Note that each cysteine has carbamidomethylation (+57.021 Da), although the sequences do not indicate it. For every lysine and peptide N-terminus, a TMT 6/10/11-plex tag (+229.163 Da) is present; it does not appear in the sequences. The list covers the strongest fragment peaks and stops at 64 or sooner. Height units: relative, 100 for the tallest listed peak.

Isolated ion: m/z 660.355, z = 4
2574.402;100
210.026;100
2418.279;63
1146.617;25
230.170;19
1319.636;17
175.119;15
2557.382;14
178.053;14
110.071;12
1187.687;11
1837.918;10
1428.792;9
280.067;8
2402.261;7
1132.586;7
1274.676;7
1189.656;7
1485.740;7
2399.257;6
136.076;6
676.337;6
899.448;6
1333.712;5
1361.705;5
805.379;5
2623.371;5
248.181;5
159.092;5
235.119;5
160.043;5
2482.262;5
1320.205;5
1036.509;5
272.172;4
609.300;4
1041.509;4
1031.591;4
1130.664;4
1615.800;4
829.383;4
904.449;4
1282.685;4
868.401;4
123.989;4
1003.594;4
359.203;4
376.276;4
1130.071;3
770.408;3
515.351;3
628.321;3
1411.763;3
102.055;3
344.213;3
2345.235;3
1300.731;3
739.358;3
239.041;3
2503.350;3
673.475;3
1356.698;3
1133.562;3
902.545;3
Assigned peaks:
- 175.119: y1
- 1130.664: y7
- 344.213: b1
- 902.545: b4
- 1031.591: b5
- 1146.617: b6
- 1274.676: b7
- 1361.705: b8
- 515.351: y2-NH3
- 1300.731: y9-CH4SO
- 1428.792: y10-CH4SO
- 1615.800: b11-CH4SO
- 673.475: a2
- 1003.594: a5
- 1333.712: a8
- 102.055: immonium E
- 159.092: immonium W
- 230.170: cleaved tag
Best candidate: NKSNEDQSM[Oxidation]GNWQIKR - high, 90%
Mods: oxidation on M9 | Formula: C103[13C]12H187N30[15N]3O35S | Monoisotopic mass: 2637.3902 Da | Intensity explained: 20% | Protein match: Prelamin-A/C (LMNA, P02545) | Position in protein: 456-471 | Measured neutral mass: 2637.391 Da | Residues the ladder does not order: K2-N4, G10-K15

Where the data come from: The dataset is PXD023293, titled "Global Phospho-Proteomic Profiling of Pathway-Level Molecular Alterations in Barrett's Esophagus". Organism: Homo sapiens. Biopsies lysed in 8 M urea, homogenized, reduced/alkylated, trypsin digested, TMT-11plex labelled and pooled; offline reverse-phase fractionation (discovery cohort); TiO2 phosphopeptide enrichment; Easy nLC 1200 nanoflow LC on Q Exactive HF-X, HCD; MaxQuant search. The protease here was trypsin. Tandem mass spectra were obtained on Q Exactive HF-X. The peak lists were processed by MaxQuant, which moves fragments of known charge to their 1+ m/z.